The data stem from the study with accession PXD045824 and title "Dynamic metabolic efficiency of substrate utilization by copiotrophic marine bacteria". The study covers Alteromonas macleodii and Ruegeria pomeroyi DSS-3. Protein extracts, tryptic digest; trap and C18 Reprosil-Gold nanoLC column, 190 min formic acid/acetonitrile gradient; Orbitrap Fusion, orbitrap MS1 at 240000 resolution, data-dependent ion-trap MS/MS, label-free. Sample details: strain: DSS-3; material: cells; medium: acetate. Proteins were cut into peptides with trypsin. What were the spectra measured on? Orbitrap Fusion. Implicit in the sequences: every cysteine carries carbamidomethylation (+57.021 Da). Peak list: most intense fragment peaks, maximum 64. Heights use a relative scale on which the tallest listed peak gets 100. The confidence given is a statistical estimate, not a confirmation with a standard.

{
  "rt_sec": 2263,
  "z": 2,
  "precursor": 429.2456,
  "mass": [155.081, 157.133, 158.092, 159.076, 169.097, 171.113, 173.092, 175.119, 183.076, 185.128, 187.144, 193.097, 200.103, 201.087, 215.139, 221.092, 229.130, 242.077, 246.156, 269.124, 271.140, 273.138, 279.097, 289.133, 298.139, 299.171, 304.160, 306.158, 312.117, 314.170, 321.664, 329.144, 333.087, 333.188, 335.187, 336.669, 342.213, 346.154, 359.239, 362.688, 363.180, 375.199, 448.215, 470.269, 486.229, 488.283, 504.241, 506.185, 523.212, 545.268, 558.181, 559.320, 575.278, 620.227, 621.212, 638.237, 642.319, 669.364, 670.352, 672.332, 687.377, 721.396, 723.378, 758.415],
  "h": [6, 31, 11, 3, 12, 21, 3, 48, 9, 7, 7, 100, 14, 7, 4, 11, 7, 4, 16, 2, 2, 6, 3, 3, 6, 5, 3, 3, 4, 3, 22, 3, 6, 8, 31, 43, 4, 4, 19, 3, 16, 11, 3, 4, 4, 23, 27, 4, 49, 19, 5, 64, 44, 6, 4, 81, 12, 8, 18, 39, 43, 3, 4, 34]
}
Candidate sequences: {"VAQAELAR": 0.99}
Mods: none
Chemical formula: C36H64N12O12
Intensity explained: 35%
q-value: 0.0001
Taxon: Ruegeria pomeroyi
Precursor neutral mass: 856.477 Da
Order taken from the database: none
Labelled peaks: 559.32 -> y5, 175.12 -> y1, 687.38 -> y6, 758.42 -> y7, 335.19 -> y6-H2O++, 488.28 -> y4, 171.11 -> b2, 359.24 -> y3, 670.35 -> y6-NH3, 246.16 -> y2, 158.09 -> y1-NH3, 669.36 -> y6-H2O, 229.13 -> y2-NH3, 299.17 -> b3, 470.27 -> y4-H2O, 342.21 -> y3-NH3, 329.14 -> int(QAE), 314.17 -> int(AEL), 271.14 -> int(AQA)
Another precursor seems to contribute: AIPAEAER (2+, m/z 428.73): 185.13 -> b2, 304.16 -> y2, 375.20 -> y3, 504.24 -> y4, 575.28 -> y5, 672.33 -> y6